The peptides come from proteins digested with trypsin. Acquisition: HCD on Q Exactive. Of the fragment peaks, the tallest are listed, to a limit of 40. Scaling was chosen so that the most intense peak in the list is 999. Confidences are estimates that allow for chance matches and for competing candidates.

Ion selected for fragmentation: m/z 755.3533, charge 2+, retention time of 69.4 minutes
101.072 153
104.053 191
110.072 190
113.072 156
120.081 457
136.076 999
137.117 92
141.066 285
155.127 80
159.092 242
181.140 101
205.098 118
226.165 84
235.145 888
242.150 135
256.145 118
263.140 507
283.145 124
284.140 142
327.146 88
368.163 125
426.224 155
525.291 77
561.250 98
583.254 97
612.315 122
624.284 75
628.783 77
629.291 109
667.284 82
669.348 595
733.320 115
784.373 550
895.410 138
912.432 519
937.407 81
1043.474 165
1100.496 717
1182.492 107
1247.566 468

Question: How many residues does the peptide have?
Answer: The peptide has 13 residues.

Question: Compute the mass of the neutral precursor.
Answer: Neutral mass = 2 × (m/z − 1.00728) = 1508.692 Da.

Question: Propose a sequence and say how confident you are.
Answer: VYFGMQDGSVNMR[Label:13C(6)] - 99%

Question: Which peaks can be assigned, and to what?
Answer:
101.072: Q immonium
104.053: M immonium
120.081: F immonium
136.076: Y immonium
181.140: y1
205.098: internal FG
235.145: a2
263.140: b2
368.163: internal YFG
426.224: y3
525.291: y4
624.284: y11 2+
669.348: y6
784.373: y7
895.410: y8-NH3
912.432: y8
1043.474: y9
1100.496: y10
1247.566: y11